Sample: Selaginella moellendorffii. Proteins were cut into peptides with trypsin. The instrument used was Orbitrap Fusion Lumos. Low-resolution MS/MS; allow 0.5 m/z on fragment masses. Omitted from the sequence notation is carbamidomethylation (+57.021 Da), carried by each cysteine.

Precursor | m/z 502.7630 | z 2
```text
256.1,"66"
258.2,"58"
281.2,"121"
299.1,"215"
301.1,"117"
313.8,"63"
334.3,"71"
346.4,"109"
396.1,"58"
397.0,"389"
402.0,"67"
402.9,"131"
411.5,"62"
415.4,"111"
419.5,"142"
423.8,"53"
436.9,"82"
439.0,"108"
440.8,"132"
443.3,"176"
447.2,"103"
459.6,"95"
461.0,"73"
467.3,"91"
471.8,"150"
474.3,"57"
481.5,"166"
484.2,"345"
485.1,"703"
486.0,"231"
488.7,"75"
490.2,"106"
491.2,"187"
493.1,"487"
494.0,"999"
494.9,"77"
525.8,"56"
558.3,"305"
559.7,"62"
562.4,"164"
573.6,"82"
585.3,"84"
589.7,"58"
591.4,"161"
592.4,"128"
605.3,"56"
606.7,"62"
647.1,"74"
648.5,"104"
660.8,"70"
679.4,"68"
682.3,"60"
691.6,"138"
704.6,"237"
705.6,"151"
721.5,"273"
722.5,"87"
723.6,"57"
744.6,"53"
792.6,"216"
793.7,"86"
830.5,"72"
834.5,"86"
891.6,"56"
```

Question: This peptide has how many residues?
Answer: 9 residues long.

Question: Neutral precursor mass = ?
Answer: Evaluating 2 × (m/z − 1.00728) gives 1003.511 Da.

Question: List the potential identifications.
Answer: {"LGLYDGNPR": "very high"}

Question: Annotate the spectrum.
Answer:
- 494.0: p-H2O 2+
- 558.3: y(5)
- 721.5: y(6)
- 443.3: y(4)
- 562.4: b(5)
- 447.2: b(4)
- 722.5: y(6) 13C
- 834.5: y(7)
- 830.5: b(8)
- 891.6: y(8)